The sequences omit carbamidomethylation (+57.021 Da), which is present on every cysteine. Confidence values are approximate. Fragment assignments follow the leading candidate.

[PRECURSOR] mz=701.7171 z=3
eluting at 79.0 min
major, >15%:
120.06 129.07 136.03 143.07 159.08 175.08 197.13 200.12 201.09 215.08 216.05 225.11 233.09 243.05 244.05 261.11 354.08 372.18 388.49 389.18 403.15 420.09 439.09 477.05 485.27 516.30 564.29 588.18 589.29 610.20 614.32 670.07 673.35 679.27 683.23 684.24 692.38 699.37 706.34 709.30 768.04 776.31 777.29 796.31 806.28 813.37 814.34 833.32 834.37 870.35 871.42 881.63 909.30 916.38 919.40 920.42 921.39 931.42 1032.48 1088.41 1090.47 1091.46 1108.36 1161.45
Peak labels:
136.03 imm. Y
175.08 y1
215.08 a2
225.11 b2-18
243.05 b2
403.15 y3
439.09 b4-18
516.30 y4
588.18 y16^3
679.27 y5
776.31 y6
833.32 y7
834.37 y7 iso1
881.63 y16^2
920.42 y8
921.39 y8 iso1
931.42 y17^2
1090.47 y10
1091.46 y10 iso1
Peptide candidates:
* ELVDISKEVGLSGPYLVER, 0.99
Mods: none
Formula: C94H155N23O31
Calculated mass: 2102.1259 Da
Error: +1.7 ppm
Matched intensity: 33%
Species: Exaiptasia diaphana
Observed mass: 2102.129 Da
Order not fixed by the main ion series: E1-L2, D4-V9, G10-L11, V17-E18

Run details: Organism(s): Exaiptasia diaphana. Sample details: material: host tissue fraction (symbionts removed). enzyme=trypsin. Recorded with HCD fragmentation (instrument: Orbitrap Fusion Lumos). Fragment masses are of low resolution, good to about 0.5 m/z.